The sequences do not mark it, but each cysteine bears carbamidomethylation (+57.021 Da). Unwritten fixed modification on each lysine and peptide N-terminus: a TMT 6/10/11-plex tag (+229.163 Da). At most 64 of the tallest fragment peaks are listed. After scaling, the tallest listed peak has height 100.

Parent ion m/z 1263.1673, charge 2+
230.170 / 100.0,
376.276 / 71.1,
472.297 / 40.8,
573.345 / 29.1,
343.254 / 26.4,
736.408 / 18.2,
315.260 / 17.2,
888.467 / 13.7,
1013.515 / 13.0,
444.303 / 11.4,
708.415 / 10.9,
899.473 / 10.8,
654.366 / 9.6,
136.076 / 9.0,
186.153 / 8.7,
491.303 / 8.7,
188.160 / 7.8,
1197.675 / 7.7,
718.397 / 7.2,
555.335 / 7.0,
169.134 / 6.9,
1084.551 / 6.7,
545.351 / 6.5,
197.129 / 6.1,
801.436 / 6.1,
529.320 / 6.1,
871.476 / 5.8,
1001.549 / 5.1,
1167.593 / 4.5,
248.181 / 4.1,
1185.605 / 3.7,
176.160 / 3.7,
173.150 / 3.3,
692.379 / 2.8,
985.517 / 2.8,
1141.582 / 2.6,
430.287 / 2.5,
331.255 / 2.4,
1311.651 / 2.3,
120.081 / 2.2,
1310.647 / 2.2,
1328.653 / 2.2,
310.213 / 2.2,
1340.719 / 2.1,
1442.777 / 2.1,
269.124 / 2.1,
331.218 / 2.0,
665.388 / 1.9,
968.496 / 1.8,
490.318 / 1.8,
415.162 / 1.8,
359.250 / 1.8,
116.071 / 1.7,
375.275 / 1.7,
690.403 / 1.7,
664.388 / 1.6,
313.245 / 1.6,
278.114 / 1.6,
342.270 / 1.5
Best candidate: LETYYNATE(me)PVISFYDK 90%
Molecular formula: C113[13C]8H179N21[15N]2O35
Calculated mass: 2524.3143 Da
Precursor mass error: +2.3 ppm
Share of listed intensity explained: 88%
Protein match: Adenylate kinase isoenzyme 1 (Ak1, Q9R0Y5)
Organism: Mus musculus
Neutral mass: 2524.320 Da
Residues the ladder does not order: P10-V11
Fragment matches:
230.170 / 100.0 whole tag,
376.276 / 71.1 y1,
472.297 / 40.8 b2,
573.345 / 29.1 b3,
343.254 / 26.4 b1,
736.408 / 18.2 b4,
315.260 / 17.2 a1,
888.467 / 13.7 y5,
1013.515 / 13.0 b6,
444.303 / 11.4 a2,
708.415 / 10.9 a4,
899.473 / 10.8 b5,
654.366 / 9.6 y3,
136.076 / 9.0 imm(Y),
186.153 / 8.7 unknown,
491.303 / 8.7 y2,
188.160 / 7.8 unknown,
1197.675 / 7.7 y8,
718.397 / 7.2 b4-H2O,
555.335 / 7.0 b3-H2O,
169.134 / 6.9 PV-CO internal,
1084.551 / 6.7 b7,
545.351 / 6.5 a3,
197.129 / 6.1 PV internal,
801.436 / 6.1 y4,
529.320 / 6.1 unknown,
871.476 / 5.8 a5,
1001.549 / 5.1 y6,
1167.593 / 4.5 b8-H2O,
248.181 / 4.1 unknown,
1185.605 / 3.7 b8,
176.160 / 3.7 unknown,
173.150 / 3.3 unknown,
692.379 / 2.8 unknown,
985.517 / 2.8 a6,
1141.582 / 2.6 unknown,
430.287 / 2.5 unknown,
331.255 / 2.4 unknown,
1311.651 / 2.3 b9-H2O iso1,
120.081 / 2.2 imm(F),
1310.647 / 2.2 b9-H2O,
1328.653 / 2.2 b9,
310.213 / 2.2 PVI internal,
1340.719 / 2.1 y9,
1442.777 / 2.1 unknown,
269.124 / 2.1 unknown,
331.218 / 2.0 unknown,
665.388 / 1.9 unknown,
968.496 / 1.8 unknown,
490.318 / 1.8 unknown,
415.162 / 1.8 unknown,
359.250 / 1.8 y1-NH3,
116.071 / 1.7 unknown,
375.275 / 1.7 unknown,
690.403 / 1.7 unknown,
664.388 / 1.6 unknown,
313.245 / 1.6 unknown,
278.114 / 1.6 YN internal,
342.270 / 1.5 unknown

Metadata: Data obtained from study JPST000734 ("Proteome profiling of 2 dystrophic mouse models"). Species: Mus musculus. The sample: strain: C57BL/6 background; material: tibialis anterior muscle; health: mixed: healthy and Duchenne muscular dystrophy models; time: 80 weeks of age; multiplexed genotypes: wild type, mdx, mdx52 (3 mice each); fraction: IEF fraction 40. Digestion protease: trypsin. Data were collected with HCD fragmentation on Q Exactive.